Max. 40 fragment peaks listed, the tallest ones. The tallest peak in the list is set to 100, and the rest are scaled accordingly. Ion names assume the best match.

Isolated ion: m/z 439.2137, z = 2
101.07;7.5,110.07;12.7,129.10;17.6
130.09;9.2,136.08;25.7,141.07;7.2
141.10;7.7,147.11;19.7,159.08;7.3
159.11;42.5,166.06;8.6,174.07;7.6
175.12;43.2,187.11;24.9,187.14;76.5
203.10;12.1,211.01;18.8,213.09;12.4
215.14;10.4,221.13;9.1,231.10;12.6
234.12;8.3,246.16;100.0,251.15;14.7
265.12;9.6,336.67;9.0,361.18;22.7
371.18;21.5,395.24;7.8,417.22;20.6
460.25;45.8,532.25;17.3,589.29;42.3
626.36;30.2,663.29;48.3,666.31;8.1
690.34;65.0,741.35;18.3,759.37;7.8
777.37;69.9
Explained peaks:
m/z 101.07: imm(Q)
m/z 175.12: y1
m/z 187.14: a2
m/z 215.14: b2
m/z 417.22: y3
m/z 532.25: y4
m/z 663.29: y5
Candidates:
* TIMDQNR | tentative
* TLMDQNR | doubtful
The I/L forms fit the peaks equally well.
Observed mass: 876.413 Da

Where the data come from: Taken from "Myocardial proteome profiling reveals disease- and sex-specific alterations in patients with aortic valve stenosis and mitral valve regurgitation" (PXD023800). Biological source: Homo sapiens. Conditions of this sample: run type: pooled QC; method: Q Exactive HF-X, label-free data-dependent acquisition, unfractionated. Enzymatic digestion was performed using trypsin. Fragmentation mode: HCD.